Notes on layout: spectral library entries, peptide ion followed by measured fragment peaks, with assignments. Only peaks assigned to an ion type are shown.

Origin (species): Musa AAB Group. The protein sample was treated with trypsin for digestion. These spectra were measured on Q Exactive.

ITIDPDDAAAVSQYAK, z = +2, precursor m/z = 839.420
{129.102, 1725} [y_1-H2O],{136.076, 1676} [imm(Y)],{147.112, 538} [y_1],{187.144, 5386} [a_2],{197.128, 2423} [b_2-H2O],
{201.123, 1046} [y_2-NH3],{215.139, 6543} [b_2],{229.119, 933} [int ID],{310.209, 2295} [b_3-H2O],{328.114, 1489} [int DPD],
{330.166, 2864} [int TID],{381.213, 887} [y_3],{443.242, 4497} [b_4],{596.303, 3875} [y_5],{618.300, 4121} [y_12++],
{695.375, 1208} [y_6],{766.410, 2361} [y_7],{837.452, 2219} [y_8],{908.479, 1575} [y_9],{1023.508, 1379} [y_10],
{1235.587, 10000} [y_12],{1350.616, 4148} [y_13],{1463.704, 1429} [y_14]
Match probability: 0.99